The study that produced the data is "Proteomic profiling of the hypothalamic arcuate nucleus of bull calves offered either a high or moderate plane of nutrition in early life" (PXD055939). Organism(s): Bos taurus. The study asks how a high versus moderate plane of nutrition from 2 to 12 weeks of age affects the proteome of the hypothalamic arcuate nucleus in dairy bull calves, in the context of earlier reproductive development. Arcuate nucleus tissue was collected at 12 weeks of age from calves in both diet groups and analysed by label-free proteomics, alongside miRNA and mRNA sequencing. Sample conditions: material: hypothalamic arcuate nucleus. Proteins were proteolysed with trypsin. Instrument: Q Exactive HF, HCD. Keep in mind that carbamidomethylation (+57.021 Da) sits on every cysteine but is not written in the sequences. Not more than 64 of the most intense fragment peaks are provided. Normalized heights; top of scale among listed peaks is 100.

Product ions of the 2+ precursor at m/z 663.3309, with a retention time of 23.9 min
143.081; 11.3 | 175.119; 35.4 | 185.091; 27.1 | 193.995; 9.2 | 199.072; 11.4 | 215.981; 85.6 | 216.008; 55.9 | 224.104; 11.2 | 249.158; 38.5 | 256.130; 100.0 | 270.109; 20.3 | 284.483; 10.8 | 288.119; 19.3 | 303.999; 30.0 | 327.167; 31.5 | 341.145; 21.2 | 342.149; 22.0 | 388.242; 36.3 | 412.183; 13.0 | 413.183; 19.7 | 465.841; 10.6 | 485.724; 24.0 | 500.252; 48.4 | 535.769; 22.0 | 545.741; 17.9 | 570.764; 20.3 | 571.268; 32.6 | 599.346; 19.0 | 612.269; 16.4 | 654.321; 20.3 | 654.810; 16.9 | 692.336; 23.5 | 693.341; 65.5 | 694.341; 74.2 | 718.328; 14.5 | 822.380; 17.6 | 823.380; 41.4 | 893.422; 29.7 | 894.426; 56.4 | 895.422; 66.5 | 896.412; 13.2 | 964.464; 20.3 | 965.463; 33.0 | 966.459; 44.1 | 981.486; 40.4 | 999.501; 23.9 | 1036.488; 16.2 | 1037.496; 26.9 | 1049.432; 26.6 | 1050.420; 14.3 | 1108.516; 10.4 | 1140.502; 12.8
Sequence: [Acetyl]-AAAAPAAAGEDGRR, confident, 99%
Modified residues: acetylation on the N-terminus | Elemental formula: C53H88N20O20 | Matched intensity: 34% | Species: Bos taurus | Order taken from the database: A1-A2, P5-G9, G12-R13
Ions assigned:
143.081; 11.3 none | 175.119; 35.4 y1 | 185.091; 27.1 b2 | 193.995; 9.2 none | 199.072; 11.4 none | 215.981; 85.6 none | 216.008; 55.9 none | 224.104; 11.2 none | 249.158; 38.5 none | 256.130; 100.0 b3 | 270.109; 20.3 none | 284.483; 10.8 none | 288.119; 19.3 none | 303.999; 30.0 none | 327.167; 31.5 b4 | 341.145; 21.2 none | 342.149; 22.0 none | 388.242; 36.3 y3 | 412.183; 13.0 none | 413.183; 19.7 none | 465.841; 10.6 none | 485.724; 24.0 none | 500.252; 48.4 y10(2+) | 535.769; 22.0 y11(2+) | 545.741; 17.9 none | 570.764; 20.3 none | 571.268; 32.6 none | 599.346; 19.0 none | 612.269; 16.4 none | 654.321; 20.3 parent-18(2+) | 654.810; 16.9 parent-17(2+) | 692.336; 23.5 none | 693.341; 65.5 none | 694.341; 74.2 b9 | 718.328; 14.5 none | 822.380; 17.6 none | 823.380; 41.4 b10 | 893.422; 29.7 none | 894.426; 56.4 none | 895.422; 66.5 none | 896.412; 13.2 none | 964.464; 20.3 none | 965.463; 33.0 none | 966.459; 44.1 none | 981.486; 40.4 y10-18 | 999.501; 23.9 y10 | 1036.488; 16.2 none | 1037.496; 26.9 none | 1049.432; 26.6 none | 1050.420; 14.3 none | 1108.516; 10.4 none | 1140.502; 12.8 none